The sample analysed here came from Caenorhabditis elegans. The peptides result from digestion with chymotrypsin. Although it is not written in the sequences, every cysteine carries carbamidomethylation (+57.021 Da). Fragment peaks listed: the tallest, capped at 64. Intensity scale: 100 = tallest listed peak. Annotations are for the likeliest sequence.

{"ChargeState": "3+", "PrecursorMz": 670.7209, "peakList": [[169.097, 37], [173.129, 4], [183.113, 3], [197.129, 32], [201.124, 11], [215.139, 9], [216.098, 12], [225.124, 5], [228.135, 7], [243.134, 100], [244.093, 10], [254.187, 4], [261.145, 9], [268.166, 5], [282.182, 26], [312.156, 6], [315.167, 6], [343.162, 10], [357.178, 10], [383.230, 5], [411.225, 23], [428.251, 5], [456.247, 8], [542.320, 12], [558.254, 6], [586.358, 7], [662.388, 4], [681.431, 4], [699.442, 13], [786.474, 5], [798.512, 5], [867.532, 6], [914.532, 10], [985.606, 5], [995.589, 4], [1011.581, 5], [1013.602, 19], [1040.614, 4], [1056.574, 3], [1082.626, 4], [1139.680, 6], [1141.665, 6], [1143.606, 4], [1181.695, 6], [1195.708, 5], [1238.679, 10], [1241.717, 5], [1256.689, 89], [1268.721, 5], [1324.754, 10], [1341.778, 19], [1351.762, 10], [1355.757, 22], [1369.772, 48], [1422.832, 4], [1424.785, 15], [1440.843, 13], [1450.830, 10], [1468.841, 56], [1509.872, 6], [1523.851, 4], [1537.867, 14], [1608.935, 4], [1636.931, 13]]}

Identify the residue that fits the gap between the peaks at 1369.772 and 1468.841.
gap=99.069; residue=valine (V); residue mass=99.068

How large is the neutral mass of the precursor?
Computed: 2009.141 Da. Method: (m/z − 1.00728) × 3.

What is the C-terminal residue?
L/I (leucine or isoleucine).

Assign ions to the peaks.
169.097 internal PA
173.129 a2
183.113 b2-H2O
197.129 internal VP
201.124 b2
216.098 internal SQ
228.135 internal QV
243.134 y2-H2O
244.093 internal QD
261.145 y2
268.166 internal VPA
282.182 internal PAL
312.156 b3-H2O
315.167 internal SQV
343.162 internal VQD
357.178 internal QDI
411.225 internal PALE
428.251 internal ISQV
456.247 internal VQDI
542.320 y5
586.358 b5
681.431 b6-H2O
699.442 b6
786.474 b7
914.532 b8
985.606 a9
995.589 b9-H2O
1013.602 b9
1141.665 b10
1238.679 b11-H2O
1256.689 b11
1341.778 a12
1351.762 b12-H2O
1369.772 b12
1440.843 a13
1450.830 b13-H2O
1468.841 b13
1608.935 a15
1636.931 b15

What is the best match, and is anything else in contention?
LSEKKISQVQDIVPALEL (99%)